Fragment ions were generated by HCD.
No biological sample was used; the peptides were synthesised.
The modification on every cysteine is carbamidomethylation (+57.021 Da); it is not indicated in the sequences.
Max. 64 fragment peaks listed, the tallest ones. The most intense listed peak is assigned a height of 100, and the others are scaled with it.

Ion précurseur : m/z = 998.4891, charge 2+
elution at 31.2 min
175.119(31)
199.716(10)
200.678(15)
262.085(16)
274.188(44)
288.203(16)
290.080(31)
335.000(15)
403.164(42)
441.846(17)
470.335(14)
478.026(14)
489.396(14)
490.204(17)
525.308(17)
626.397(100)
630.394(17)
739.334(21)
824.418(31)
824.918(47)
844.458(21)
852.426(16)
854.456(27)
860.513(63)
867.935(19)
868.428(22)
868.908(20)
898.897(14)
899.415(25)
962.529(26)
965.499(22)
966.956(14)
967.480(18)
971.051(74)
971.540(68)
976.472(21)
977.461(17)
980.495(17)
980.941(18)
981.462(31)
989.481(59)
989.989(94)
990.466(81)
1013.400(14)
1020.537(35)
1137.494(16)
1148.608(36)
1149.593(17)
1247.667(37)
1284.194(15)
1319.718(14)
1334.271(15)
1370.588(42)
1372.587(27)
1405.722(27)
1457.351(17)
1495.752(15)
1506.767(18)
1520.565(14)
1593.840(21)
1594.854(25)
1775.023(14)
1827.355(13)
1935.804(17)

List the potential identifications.
CELSTSAVQCPHPQILR [secure]

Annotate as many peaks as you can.
y1+	175.119
a2+	262.085
y2+	288.203
b2+	290.080
b3+	403.164
b4+	490.204
y5+	626.397
y7+	860.513
precursor-H2O++	989.481
precursor-NH3++	989.989
y8+	1020.537
y9+	1148.608
y10+	1247.667
b12+	1370.588
y12+	1405.722
y13+	1506.767
y14+	1593.840
y14+ isotope	1594.854

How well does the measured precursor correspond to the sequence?
The computed m/z is 998.4906; the error is therefore -1.5 ppm.